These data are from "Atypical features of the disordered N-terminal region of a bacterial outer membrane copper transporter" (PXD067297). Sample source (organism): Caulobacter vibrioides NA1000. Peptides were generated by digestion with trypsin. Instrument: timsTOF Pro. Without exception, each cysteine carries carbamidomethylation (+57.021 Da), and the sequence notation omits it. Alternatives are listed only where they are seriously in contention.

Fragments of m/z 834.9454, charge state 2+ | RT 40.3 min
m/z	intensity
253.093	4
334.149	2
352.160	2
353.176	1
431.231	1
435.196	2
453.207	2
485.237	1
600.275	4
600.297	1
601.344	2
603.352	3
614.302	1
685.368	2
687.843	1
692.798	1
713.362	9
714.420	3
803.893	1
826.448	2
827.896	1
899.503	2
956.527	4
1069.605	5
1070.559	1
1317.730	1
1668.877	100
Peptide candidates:
#1 HDVTFIGNAIGLGAAGR (prob. 0.99)
Mods: none
Formula: C73H117N23O22
Calculated monoisotopic mass: 1667.8744 Da
Mass error: +1.1 ppm
Share of listed intensity explained: 90%
Backbone bonds with an ion: 9 of 16
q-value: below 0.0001
Taxon: Caulobacter vibrioides
Neutral mass: 1667.876 Da
Order taken from the database: H1-D2, N8-A9, G11-L12, G13-R17
Assigned peaks:
253.093	4	b2
334.149	2	b3-H2O
352.160	2	b3
353.176	1	?
431.231	1	y5
435.196	2	b4-H2O
453.207	2	b4
485.237	1	?
600.275	4	b5
600.297	1	?
601.344	2	y7
603.352	3	?
614.302	1	?
685.368	2	a6
687.843	1	?
692.798	1	?
713.362	9	b6
714.420	3	y8
803.893	1	?
826.448	2	?
827.896	1	?
899.503	2	y10
956.527	4	y11
1069.605	5	y12
1070.559	1	?
1317.730	1	y14
1668.877	100	precursor